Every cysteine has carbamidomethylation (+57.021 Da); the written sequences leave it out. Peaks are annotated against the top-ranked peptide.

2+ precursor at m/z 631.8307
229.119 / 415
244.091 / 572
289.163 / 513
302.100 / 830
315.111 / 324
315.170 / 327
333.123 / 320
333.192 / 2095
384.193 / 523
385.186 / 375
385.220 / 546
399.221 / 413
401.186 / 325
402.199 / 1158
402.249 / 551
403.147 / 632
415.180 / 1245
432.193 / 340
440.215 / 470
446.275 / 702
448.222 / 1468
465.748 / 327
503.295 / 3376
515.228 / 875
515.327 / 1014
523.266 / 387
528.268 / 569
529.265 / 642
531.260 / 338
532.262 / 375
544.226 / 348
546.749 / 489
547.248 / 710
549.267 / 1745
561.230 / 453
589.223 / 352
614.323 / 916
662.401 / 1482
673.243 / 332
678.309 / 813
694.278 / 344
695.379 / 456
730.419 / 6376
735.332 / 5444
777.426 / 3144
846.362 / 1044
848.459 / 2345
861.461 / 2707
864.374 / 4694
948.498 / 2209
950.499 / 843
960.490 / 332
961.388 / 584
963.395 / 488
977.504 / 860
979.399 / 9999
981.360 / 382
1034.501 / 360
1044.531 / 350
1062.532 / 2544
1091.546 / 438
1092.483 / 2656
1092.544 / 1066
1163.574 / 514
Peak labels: 333.192 y(3), 446.275 y(4), 503.295 y(5), 730.419 y(7), 861.461 y(8), 948.498 y(9), 1062.532 y(10), 315.170 b(3), 402.199 b(4), 614.323 y(6)-NH3, 465.748 y(9)-H2O^2+, 1044.531 y(10)-H2O, 523.266 y(10)-NH3^2+, 384.193 b(4)-H2O, 515.228 b(5)-H2O, 315.111 int NSM-H2O, 333.123 int NSM, 432.193 int NSMV
Likeliest peptide: SINSMVQGITGR - firm, 99%
Modifications: none | Formula: C51H91N17O18S | Precursor error: +1.6 ppm | Cleavages seen: 7 of 11 | Measured neutral mass: 1261.647 Da
Probably mixed in: VANEADFILNR [z=2] - 289.163 y(2), 402.249 y(3), 515.327 y(4), 662.401 y(5), 777.426 y(6), 848.459 y(7), 977.504 y(8), 1091.546 y(9)

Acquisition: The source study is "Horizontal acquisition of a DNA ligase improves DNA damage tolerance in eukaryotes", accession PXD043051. The sample is from Adineta vaga. The sample: material: whole animal soluble protein extract. The enzyme used for digestion was trypsin. MS instrument: timsTOF Pro.